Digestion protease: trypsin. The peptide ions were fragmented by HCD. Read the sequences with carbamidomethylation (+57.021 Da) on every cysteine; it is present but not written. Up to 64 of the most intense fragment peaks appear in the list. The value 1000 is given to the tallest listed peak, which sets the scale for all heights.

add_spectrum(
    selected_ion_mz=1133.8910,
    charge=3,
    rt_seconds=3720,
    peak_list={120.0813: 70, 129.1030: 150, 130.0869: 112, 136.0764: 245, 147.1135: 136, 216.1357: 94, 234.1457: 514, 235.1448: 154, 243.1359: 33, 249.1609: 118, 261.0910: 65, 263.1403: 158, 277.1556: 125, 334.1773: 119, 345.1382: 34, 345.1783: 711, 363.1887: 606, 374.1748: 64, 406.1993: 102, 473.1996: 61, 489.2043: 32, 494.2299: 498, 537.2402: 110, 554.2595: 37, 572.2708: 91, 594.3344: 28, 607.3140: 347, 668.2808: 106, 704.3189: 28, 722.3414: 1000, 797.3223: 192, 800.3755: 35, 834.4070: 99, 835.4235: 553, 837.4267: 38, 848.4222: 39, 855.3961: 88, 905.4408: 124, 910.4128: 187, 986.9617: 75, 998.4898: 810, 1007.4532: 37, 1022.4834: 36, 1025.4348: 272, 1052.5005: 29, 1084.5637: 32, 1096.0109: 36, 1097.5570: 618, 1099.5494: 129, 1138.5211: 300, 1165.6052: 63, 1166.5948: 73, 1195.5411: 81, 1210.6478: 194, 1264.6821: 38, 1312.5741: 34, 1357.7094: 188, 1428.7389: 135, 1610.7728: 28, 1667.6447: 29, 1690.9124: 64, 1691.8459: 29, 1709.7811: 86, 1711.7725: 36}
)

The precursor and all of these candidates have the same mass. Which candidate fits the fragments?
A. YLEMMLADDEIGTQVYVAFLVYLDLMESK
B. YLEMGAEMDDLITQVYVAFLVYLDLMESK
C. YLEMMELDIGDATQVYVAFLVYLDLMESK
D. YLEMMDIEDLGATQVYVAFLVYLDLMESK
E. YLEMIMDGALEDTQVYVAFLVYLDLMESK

Option C. Series b and y, matched ions: 17 for A, 16 for B, 22 for C, 18 for D and 16 for E.

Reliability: 99%
Peak assignments: 120.0813 imm F | 129.1030 y1-H2O | 130.0869 y1-NH3 | 136.0764 imm Y | 147.1135 y1 | 216.1357 y2-H2O | 234.1457 y2 | 235.1448 int(VY-CO) | 243.1359 int(LE) | 249.1609 a2 | 261.0910 int(EM) | 263.1403 int(VY) | 277.1556 b2 | 334.1773 int(YVA) | 345.1783 y3-H2O | 363.1887 y3 | 374.1748 int(LEM) | 406.1993 b3 | 489.2043 int(MELD) | 494.2299 y4 | 537.2402 b4 | 607.3140 y5 | 668.2808 b5 | 722.3414 y6 | 797.3223 b6 | 835.4235 y7 | 837.4267 y14-NH3 2+ | 910.4128 b7 | 998.4898 y8 | 1025.4348 b8 | 1097.5570 y9 | 1138.5211 b9 | 1195.5411 b10 | 1210.6478 y10 | 1357.7094 y11 | 1428.7389 y12 | 1709.7811 b15